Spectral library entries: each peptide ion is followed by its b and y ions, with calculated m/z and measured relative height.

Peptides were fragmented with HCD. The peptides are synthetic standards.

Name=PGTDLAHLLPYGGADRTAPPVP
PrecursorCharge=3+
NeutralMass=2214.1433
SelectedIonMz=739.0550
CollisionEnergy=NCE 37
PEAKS
#1 m/z = 116.071 intensity = 100.0 assignment = y1
#2 m/z = 692.336 intensity = 38.2 assignment = b7
#3 m/z = 805.420 intensity = 34.9 assignment = b8
#4 m/z = 346.672 intensity = 32.3 assignment = b7 2+
#5 m/z = 903.960 intensity = 31.2 assignment = b18 2+
#6 m/z = 403.214 intensity = 29.8 assignment = b8 2+
#7 m/z = 918.504 intensity = 23.7 assignment = b9
#8 m/z = 371.156 intensity = 16.9 assignment = b4
#9 m/z = 555.277 intensity = 14.2 assignment = b6
#10 m/z = 1297.654 intensity = 11.2 assignment = y13
#11 m/z = 459.756 intensity = 10.1 assignment = b9 2+
#12 m/z = 409.245 intensity = 9.4 assignment = y4
#13 m/z = 1037.537 intensity = 8.8 assignment = y11
#14 m/z = 484.240 intensity = 7.0 assignment = b5
#15 m/z = 215.139 intensity = 6.0 assignment = y2
#16 m/z = 155.081 intensity = 5.4 assignment = b2
#17 m/z = 256.129 intensity = 5.2 assignment = b3
#18 m/z = 868.442 intensity = 4.5 assignment = b17 2+
#19 m/z = 952.487 intensity = 4.4 assignment = b19 2+
#20 m/z = 1001.013 intensity = 2.1 assignment = b20 2+
#21 m/z = 980.516 intensity = 1.8 assignment = y10
#22 m/z = 980.518 intensity = 1.8 assignment = y19 2+
#23 m/z = 312.192 intensity = 1.7 assignment = y3
#24 m/z = 1200.601 intensity = 1.6 assignment = y12
END

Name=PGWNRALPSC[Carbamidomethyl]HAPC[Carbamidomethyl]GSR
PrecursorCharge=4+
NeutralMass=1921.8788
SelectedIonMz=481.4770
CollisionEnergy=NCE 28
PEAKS
#1 m/z = 576.256 intensity = 100.0 assignment = y5
#2 m/z = 609.283 intensity = 43.7 assignment = y16 3+
#3 m/z = 288.632 intensity = 28.4 assignment = y5 2+
#4 m/z = 426.205 intensity = 28.3 assignment = b11 3+
#5 m/z = 449.884 intensity = 22.9 assignment = b12 3+
#6 m/z = 564.737 intensity = 22.9 assignment = y10 2+
#7 m/z = 647.293 intensity = 19.1 assignment = y6
#8 m/z = 590.275 intensity = 17.5 assignment = y15 3+
#9 m/z = 398.217 intensity = 12.4 assignment = b7 2+
#10 m/z = 570.274 intensity = 11.9 assignment = b10 2+
#11 m/z = 638.804 intensity = 11.6 assignment = b11 2+
#12 m/z = 795.426 intensity = 9.0 assignment = b7
#13 m/z = 324.150 intensity = 8.1 assignment = y6 2+
#14 m/z = 479.203 intensity = 7.2 assignment = y4
#15 m/z = 341.675 intensity = 6.6 assignment = b6 2+
#16 m/z = 674.322 intensity = 6.3 assignment = b12 2+
#17 m/z = 155.081 intensity = 5.7 assignment = b2
#18 m/z = 392.680 intensity = 5.1 assignment = y7 2+
#19 m/z = 376.827 intensity = 5.0 assignment = y10 3+
#20 m/z = 784.352 intensity = 4.3 assignment = y7
#21 m/z = 319.172 intensity = 4.0 assignment = y3
#22 m/z = 306.156 intensity = 3.6 assignment = b5 2+
#23 m/z = 682.342 intensity = 3.6 assignment = b6
#24 m/z = 175.119 intensity = 3.5 assignment = y1
#25 m/z = 516.211 intensity = 3.5 assignment = y9 2+
#26 m/z = 528.249 intensity = 3.5 assignment = y14 3+
#27 m/z = 490.259 intensity = 3.5 assignment = b9 2+
#28 m/z = 446.743 intensity = 2.2 assignment = b8 2+
#29 m/z = 611.305 intensity = 1.9 assignment = b5
#30 m/z = 1139.542 intensity = 1.4 assignment = b10
#31 m/z = 1031.415 intensity = 1.3 assignment = y9
#32 m/z = 944.383 intensity = 1.2 assignment = y8
END

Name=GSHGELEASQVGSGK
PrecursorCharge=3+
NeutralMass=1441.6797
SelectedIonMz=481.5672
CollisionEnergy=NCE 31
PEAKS
#1 m/z = 348.188 intensity = 100.0 assignment = y4
#2 m/z = 447.256 intensity = 91.4 assignment = y5
#3 m/z = 662.347 intensity = 62.0 assignment = y7
#4 m/z = 710.310 intensity = 53.7 assignment = b7
#5 m/z = 581.268 intensity = 42.1 assignment = b6
#6 m/z = 781.348 intensity = 34.1 assignment = b8
#7 m/z = 733.384 intensity = 32.6 assignment = y8
#8 m/z = 575.315 intensity = 25.7 assignment = y6
#9 m/z = 468.184 intensity = 24.5 assignment = b5
#10 m/z = 204.134 intensity = 22.5 assignment = y2
#11 m/z = 147.113 intensity = 20.1 assignment = y1
#12 m/z = 291.166 intensity = 14.8 assignment = y3
#13 m/z = 434.693 intensity = 13.4 assignment = b9 2+
#14 m/z = 391.177 intensity = 10.3 assignment = b8 2+
#15 m/z = 868.380 intensity = 8.2 assignment = b9
#16 m/z = 331.677 intensity = 8.2 assignment = y7 2+
#17 m/z = 282.120 intensity = 8.1 assignment = b3
#18 m/z = 996.438 intensity = 7.9 assignment = b10
#19 m/z = 355.659 intensity = 6.3 assignment = b7 2+
#20 m/z = 339.141 intensity = 4.9 assignment = b4
#21 m/z = 291.138 intensity = 3.5 assignment = b6 2+
#22 m/z = 145.061 intensity = 3.1 assignment = b2
#23 m/z = 288.161 intensity = 3.0 assignment = y6 2+
END

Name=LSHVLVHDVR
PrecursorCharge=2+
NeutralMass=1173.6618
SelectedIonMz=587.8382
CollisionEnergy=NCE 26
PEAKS
#1 m/z = 274.187 intensity = 100.0 assignment = y2
#2 m/z = 487.780 intensity = 82.9 assignment = y8 2+
#3 m/z = 901.489 intensity = 55.7 assignment = b8
#4 m/z = 738.426 intensity = 52.8 assignment = y6
#5 m/z = 338.182 intensity = 41.5 assignment = b3
#6 m/z = 437.251 intensity = 37.4 assignment = b4
#7 m/z = 625.342 intensity = 31.8 assignment = y5
#8 m/z = 531.296 intensity = 30.5 assignment = y9 2+
#9 m/z = 837.494 intensity = 28.3 assignment = y7
#10 m/z = 175.119 intensity = 15.3 assignment = y1
#11 m/z = 550.335 intensity = 13.7 assignment = b5
#12 m/z = 526.273 intensity = 9.9 assignment = y4
END